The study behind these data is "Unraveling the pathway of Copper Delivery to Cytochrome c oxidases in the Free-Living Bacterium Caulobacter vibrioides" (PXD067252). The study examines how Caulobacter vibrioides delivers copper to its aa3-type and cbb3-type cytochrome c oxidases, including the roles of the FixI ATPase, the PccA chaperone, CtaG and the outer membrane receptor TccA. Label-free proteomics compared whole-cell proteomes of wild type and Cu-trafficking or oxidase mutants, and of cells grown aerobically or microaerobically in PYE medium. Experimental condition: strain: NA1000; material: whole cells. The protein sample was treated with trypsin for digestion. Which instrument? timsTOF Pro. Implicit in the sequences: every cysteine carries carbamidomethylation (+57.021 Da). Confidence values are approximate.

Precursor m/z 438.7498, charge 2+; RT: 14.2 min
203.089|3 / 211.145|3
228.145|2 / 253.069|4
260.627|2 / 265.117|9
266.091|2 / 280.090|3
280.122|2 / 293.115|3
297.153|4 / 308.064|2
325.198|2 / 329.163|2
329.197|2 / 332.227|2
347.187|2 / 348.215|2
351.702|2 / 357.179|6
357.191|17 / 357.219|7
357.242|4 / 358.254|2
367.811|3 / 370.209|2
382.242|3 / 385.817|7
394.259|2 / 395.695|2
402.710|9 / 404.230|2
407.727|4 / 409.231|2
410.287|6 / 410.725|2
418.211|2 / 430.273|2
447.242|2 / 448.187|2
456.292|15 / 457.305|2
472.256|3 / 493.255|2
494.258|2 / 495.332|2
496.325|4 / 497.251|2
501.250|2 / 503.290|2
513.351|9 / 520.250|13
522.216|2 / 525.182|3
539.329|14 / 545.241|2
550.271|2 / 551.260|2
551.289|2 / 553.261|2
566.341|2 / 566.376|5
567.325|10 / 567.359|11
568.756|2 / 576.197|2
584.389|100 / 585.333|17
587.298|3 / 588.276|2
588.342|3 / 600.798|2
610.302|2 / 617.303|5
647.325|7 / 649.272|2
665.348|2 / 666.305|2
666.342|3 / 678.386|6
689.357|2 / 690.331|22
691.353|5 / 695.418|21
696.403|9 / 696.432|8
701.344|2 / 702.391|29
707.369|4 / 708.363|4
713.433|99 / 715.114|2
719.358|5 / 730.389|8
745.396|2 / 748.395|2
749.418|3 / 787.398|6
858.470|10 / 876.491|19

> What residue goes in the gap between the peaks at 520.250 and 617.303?
The gap equals 97.053 and corresponds to proline (P), which has a residue mass of 97.053.

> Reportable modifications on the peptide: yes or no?
None to report.

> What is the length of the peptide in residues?
Residue count: 7.

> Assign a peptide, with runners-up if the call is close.
YEARPIK [99%]

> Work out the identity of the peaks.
[(211.145, "int(PI)"), (228.145, "int(AR)"), (260.627, "b4 2+"), (265.117, "a2"), (293.115, "b2"), (325.198, "int(ARP)"), (348.215, "y6-H2O 2+"), (357.191, "int(EAR)"), (357.219, "y6 2+"), (496.325, "y4-NH3"), (513.351, "y4"), (520.250, "b4"), (567.359, "y5-NH3"), (584.389, "y5"), (617.303, "b5"), (695.418, "y6-H2O"), (696.403, "y6-NH3"), (702.391, "a6"), (713.433, "y6"), (730.389, "b6"), (876.491, "parent")]

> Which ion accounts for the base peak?
m/z: 584.389 | Ion: y5 | Description: the last 5 residues (ARPIK), charge 1+